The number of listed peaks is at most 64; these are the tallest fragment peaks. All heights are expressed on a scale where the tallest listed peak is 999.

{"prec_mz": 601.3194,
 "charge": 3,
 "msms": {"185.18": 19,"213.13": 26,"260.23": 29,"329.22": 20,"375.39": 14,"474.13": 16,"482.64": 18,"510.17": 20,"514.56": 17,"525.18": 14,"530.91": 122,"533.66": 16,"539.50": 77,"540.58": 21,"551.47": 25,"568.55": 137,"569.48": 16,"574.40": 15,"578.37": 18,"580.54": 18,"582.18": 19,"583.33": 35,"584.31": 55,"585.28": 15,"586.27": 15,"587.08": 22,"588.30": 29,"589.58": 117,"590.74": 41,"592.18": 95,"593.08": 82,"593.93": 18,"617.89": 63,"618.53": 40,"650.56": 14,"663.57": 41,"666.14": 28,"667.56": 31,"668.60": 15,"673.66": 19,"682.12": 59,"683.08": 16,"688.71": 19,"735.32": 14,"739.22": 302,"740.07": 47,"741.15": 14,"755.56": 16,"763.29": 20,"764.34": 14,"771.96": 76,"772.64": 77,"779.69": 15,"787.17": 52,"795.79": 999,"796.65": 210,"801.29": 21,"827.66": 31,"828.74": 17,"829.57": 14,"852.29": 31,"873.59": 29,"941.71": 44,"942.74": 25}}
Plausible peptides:
1. VIINQVGDN[Deamidated]GYRPDLK, highly likely, 85%
PTMs: deamidation on N9; Molecular formula: C79H128N22O26; Error: -0.4 ppm; Intensity explained: 52%; Cleavages seen: 7 of 15; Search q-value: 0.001; Source protein: Ribosomal eL28/Mak16 domain-containing protein (SELMODRAFT_164298, D8QNB0); Taxon: Selaginella moellendorffii; Stretches of unproven order: V1-I2, G7-R12, P13-D14, L15-K16
Ion assignments: y14^2+ 795.79; y13^2+ 739.22; y10^2+ or y15^3+ 568.55; y14^3+ or y9-H2O^2+ 530.91; b14^2+ 771.96; y11^2+ 617.89; y12^2+ 682.12; b6 667.56; y2 260.23; b12^2+ 666.14; b2 213.13; b6 M+1 668.60

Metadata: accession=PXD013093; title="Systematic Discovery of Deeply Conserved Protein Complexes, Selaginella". Source organism: Selaginella moellendorffii. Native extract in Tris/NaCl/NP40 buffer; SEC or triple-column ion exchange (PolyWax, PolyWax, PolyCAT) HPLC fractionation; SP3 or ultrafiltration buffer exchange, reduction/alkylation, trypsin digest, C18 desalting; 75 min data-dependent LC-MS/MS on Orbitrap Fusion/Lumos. Recorded for this sample: run type: fraction series; material: green tissue; extract: native protein extract, size exclusion chromatography; fraction: SEC fraction 06. Digestion protease: trypsin. Instrument for these spectra: Orbitrap Fusion Lumos. MS2 resolution: low (0.5 m/z tolerance).